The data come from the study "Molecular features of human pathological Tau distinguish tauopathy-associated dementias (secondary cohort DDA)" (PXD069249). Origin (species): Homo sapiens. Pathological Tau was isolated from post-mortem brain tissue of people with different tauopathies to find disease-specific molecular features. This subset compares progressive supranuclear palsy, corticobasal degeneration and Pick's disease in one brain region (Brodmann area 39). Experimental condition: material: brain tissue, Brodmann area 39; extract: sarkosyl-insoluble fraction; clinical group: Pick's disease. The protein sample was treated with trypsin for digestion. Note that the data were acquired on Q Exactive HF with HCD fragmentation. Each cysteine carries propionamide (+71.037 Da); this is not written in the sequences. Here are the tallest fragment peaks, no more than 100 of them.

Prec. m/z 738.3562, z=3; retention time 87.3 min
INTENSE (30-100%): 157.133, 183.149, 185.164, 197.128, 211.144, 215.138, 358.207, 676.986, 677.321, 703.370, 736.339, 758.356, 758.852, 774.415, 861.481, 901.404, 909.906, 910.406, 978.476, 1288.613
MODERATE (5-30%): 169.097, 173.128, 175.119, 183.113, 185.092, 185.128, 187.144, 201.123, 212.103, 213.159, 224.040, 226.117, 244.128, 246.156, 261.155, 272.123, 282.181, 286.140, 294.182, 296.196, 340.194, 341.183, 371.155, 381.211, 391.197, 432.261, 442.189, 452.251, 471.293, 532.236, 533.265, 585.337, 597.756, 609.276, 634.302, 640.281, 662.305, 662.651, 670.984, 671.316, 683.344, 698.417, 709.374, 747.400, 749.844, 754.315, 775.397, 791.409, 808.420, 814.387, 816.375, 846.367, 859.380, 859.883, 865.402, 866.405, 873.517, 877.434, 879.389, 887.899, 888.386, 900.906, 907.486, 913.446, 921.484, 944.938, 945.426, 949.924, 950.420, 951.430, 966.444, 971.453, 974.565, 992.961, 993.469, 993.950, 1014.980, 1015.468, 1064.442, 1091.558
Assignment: LAPITSDPTEATAVGAVEASFK + a calcium ion in place of two protons (+37.947 Da) (site open) (0.40); something unlisted (0.60)
Identified fragments: y2 at 294.182; y3 at 381.211; y4 at 452.251; y8 at 808.420; y9 at 907.486; y15^2 at 758.356; y17^2 at 859.380; y18^2 at 909.906; y19^2 at 966.444; y20^2 at 1014.980; y20^3 at 676.986; b2 at 185.128; b3 at 282.181; y15-NH3^2 at 749.844; y18-H2O^2 at 900.906; y18-NH3^2 at 901.404; a2 at 157.133; y20^3+i at 677.321; y15^2+i at 758.852; y17^2+i at 859.883; y18^2+i at 910.406